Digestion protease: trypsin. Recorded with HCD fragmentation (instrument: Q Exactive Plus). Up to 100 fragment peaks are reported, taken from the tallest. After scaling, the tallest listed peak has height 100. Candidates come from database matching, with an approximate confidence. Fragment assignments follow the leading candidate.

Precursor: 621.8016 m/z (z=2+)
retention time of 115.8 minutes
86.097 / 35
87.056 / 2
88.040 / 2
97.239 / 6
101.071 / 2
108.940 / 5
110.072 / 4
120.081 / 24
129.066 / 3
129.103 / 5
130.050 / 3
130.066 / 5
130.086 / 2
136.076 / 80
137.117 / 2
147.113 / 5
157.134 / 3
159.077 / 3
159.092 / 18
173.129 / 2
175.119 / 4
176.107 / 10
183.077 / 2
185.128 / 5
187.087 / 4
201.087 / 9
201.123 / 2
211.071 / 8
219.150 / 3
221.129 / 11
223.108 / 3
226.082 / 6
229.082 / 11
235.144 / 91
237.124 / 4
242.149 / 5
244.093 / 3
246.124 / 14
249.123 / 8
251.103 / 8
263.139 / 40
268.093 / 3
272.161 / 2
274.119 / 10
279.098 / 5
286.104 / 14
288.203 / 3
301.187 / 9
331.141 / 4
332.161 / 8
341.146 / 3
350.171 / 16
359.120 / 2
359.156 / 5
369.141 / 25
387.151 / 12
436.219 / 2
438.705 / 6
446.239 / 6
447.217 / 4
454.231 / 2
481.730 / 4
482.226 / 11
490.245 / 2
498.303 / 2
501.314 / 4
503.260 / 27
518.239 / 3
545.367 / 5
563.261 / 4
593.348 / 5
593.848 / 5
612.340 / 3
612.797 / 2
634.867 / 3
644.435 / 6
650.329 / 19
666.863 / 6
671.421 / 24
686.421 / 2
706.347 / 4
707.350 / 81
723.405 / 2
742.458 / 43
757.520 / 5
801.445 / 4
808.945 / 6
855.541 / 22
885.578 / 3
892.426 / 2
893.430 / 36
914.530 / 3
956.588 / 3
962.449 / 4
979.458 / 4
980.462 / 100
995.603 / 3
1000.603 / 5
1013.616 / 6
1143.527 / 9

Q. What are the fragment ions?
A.
185.128 y_1 +R[Label:13C(6)15N(4)]
242.149 y_2 +G
446.239 y_4 +GF
503.260 y_5 +G
650.329 y_6 +F
707.350 y_7 +G
893.430 y_8 +W
447.217 y_8 2+
980.462 y_9 +S
1143.527 y_10 +Y
263.139 b_2 +VY
350.171 b_3 +S
438.705 y_8-NH3 2+
962.449 y_9-H2O
481.730 y_9-H2O 2+
482.226 y_9-NH3 2+
563.261 y_10-H2O 2+
332.161 b_3-H2O
518.239 b_4-H2O
235.144 a_2
612.797 precursor-H2O 2+
223.108 int. YS-CO
246.124 int. SW-CO
251.103 int. YS
274.119 int. SW
331.141 int. SWG
120.081 imm F
136.076 imm Y
159.092 imm W

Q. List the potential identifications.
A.
1) VYSWGFGGFGR[Label:13C(6)15N(4)]	0.99

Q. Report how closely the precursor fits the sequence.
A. Calculated m/z: 621.8001; error: +2.4 ppm.

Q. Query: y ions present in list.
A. y1, y2, y4, y5, y6, y7, y8, y9 and y10.

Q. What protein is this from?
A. CG9135 protein (Dmel\CG9135, Q9VMI5), residues 318 to 328.

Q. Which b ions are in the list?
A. b2 and b3.